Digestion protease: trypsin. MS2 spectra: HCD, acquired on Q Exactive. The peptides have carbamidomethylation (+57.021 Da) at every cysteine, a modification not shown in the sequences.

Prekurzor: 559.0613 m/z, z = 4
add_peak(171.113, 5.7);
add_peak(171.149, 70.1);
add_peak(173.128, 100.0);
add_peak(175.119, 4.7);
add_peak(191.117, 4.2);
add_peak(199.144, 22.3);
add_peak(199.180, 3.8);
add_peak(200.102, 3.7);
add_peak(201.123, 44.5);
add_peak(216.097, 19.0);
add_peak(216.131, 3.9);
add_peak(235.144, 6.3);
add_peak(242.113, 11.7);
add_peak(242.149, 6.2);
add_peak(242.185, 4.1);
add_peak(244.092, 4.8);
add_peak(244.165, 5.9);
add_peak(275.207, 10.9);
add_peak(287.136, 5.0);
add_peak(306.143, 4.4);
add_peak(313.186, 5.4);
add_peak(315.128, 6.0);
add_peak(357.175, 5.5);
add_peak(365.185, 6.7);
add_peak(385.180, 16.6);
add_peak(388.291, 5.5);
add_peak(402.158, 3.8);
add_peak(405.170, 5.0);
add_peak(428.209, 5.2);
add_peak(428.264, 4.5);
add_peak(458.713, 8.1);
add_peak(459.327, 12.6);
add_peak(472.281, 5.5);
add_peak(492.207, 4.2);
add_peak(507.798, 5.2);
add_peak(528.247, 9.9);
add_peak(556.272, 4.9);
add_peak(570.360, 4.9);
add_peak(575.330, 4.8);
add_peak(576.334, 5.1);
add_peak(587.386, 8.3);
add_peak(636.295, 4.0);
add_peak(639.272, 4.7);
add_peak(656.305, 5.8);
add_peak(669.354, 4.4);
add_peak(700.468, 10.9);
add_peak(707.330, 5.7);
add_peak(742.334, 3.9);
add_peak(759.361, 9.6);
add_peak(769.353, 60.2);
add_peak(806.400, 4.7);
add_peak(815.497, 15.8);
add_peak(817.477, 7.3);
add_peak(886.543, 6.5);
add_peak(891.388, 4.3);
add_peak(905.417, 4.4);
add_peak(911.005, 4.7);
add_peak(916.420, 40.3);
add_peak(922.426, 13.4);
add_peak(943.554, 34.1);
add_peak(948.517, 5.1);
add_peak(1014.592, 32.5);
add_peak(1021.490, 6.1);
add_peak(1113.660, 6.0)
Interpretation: VVTNADSKAAYVAGADLQALKK [99%]
Modifications: none
Calculated mass: 2232.2114 Da
Precursor error: +2.1 ppm
Intensity explained: 37%
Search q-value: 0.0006
Ions assigned: 275.207 = y_2 | 388.291 = y_3 | 459.327 = y_4 | 587.386 = y_5 | 700.468 = y_6 | 815.497 = y_7 | 943.554 = y_9 | 472.281 = y_9^2 | 1014.592 = y_10 | 507.798 = y_10^2 | 1113.660 = y_11 | 199.144 = b_2 | 570.360 = y_5-17 | 171.149 = a_2 | 200.102 = internal AGA | 244.092 = internal GAD | 287.136 = internal TNA | 306.143 = internal AAY | 313.186 = internal LQA | 315.128 = internal AGAD | 357.175 = internal DLQ | 402.158 = internal TNAD